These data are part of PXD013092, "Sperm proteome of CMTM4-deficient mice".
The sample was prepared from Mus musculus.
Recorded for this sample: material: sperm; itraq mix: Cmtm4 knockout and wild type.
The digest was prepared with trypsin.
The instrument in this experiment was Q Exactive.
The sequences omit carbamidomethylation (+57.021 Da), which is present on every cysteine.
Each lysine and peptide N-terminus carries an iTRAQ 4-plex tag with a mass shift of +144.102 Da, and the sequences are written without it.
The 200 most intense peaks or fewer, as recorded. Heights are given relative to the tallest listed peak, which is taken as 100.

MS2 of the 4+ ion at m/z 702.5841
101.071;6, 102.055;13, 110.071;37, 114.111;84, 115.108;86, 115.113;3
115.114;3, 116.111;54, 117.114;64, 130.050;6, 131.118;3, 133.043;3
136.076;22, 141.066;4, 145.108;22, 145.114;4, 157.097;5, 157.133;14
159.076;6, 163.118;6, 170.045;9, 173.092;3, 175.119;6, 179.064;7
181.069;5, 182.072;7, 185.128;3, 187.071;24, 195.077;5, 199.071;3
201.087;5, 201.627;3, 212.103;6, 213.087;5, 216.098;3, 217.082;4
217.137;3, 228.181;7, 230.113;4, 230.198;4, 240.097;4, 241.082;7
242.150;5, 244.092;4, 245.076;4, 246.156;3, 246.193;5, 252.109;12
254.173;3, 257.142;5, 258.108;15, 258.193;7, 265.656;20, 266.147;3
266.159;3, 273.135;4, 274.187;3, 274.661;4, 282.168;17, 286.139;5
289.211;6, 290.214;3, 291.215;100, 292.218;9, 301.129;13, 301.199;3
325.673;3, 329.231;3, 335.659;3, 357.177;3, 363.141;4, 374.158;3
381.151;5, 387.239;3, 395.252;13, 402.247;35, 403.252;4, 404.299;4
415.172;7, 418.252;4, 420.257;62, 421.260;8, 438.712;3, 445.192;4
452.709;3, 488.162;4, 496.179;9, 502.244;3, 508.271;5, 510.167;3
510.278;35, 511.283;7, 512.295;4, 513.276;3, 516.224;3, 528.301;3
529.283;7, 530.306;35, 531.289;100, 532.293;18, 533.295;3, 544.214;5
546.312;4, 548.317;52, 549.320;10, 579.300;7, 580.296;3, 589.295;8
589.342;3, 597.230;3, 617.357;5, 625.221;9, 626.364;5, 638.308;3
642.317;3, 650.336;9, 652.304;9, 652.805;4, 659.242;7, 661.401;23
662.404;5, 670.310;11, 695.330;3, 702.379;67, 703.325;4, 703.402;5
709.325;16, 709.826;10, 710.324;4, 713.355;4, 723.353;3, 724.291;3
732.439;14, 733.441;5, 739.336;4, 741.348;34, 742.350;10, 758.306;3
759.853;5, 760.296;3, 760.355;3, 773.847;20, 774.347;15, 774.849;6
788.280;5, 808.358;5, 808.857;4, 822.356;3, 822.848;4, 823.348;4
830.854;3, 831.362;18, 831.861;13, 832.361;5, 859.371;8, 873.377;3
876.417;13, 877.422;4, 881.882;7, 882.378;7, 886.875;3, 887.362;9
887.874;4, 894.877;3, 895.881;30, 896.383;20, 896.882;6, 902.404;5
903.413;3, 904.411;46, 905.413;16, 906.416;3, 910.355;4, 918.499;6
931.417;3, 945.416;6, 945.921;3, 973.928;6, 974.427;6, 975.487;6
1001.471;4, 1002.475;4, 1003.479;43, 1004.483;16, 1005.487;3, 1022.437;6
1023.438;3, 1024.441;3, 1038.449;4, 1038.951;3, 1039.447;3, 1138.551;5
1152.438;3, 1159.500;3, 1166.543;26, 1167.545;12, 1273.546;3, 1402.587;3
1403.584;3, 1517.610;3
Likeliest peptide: HIDCAYVYHNEN[Deamidated]EVGEAIQEK
Estimated confidence: 0.99
Molecular formula: C116[13C]6H183N31[15N]2O41S | Precursor mass error: -1.4 ppm | Backbone bonds with an ion: 20 of 20 | Species: Mus musculus | Observed mass: 2806.307 Da | Residues whose order the peaks leave open: none
Ion assignments: 101.071 imm(Q); 102.055 imm(E); 110.071 imm(H); 114.111 reporter; 115.108 reporter; 115.113 reporter; 115.114 reporter; 116.111 reporter; 117.114 reporter; 133.043 imm(C(cam)); 136.076 imm(Y); 145.108 tag ion; 157.097 int VG; 157.133 int AI-CO; 159.076 int GE-CO; 173.092 int EA-CO; 185.128 int AI; 187.071 int GE; 201.087 int EA; 201.627 y2-H2O(2+); 216.098 int NE-CO; 217.082 int EN[Deamidated]-CO; 230.113 int QE-CO; 240.097 int QE-H2O; 242.150 int IQ; 244.092 int NE; 245.076 int EN[Deamidated]; 252.109 int HN; 254.173 a1; 258.108 int QE; 265.656 y3-H2O(2+); 266.147 y3-NH3(2+); 266.159 y3-H2O(2+) isotope; 273.135 int YH-CO; 274.187 y1-NH3; 274.661 y3(2+); 282.168 b1; 286.139 int EVG; 291.215 y1; 292.218 y1 isotope; 301.129 int YH; 335.659 b4(2+); 357.177 int VGEA; 363.141 int HNE-H2O; 381.151 int HNE; 395.252 b2; 402.247 y2-H2O; 403.252 y2-H2O isotope; 415.172 int YHN; 420.257 y2; 421.260 y2 isotope; 452.709 b6(2+); 488.162 int NEN[Deamidated]E; 496.179 int HNEN[Deamidated]; 502.244 b7(2+); 510.167 int DCAY; 510.278 b3; 511.283 b3 isotope; 530.306 y3-H2O; 531.289 y3-NH3; 532.293 y3-NH3 isotope; 533.295 y3-NH3 2nd isotope; 544.214 int YHNE; 548.317 y3; 549.320 y3 isotope; 642.317 a4; 652.304 b9(2+); 652.805 b9(2+) isotope; 661.401 y4; 662.404 y4 isotope; 670.310 b4; 709.325 b10(2+); 709.826 b10(2+) isotope; 710.324 b10(2+) 2nd isotope; 713.355 a5; 732.439 y5; 733.441 y5 isotope; 741.348 b5; 742.350 b5 isotope; 773.847 b11(2+); 774.347 b11(2+) isotope; 774.849 b11(2+) 2nd isotope; 822.356 b12-H2O(2+); 822.848 b12-NH3(2+); 823.348 b12-NH3(2+) isotope; 831.362 b12(2+); 831.861 b12(2+) isotope; 832.361 b12(2+) 2nd isotope; 876.417 a6; 877.422 a6 isotope; 886.875 b13-H2O(2+); 887.362 b13-NH3(2+); 895.881 b13(2+); 896.383 b13(2+) isotope; 896.882 b13(2+) 2nd isotope; 904.411 b6; 905.413 b6 isotope; 906.416 b6 2nd isotope; 918.499 y7; 945.416 b14(2+); 945.921 b14(2+) isotope; 973.928 b15(2+); 974.427 b15(2+) isotope; 975.487 a7; 1003.479 b7; 1004.483 b7 isotope; 1005.487 b7 2nd isotope; 1038.449 b16(2+); 1038.951 b16(2+) isotope; 1039.447 b16(2+) 2nd isotope; 1138.551 a8; 1166.543 b8; 1167.545 b8 isotope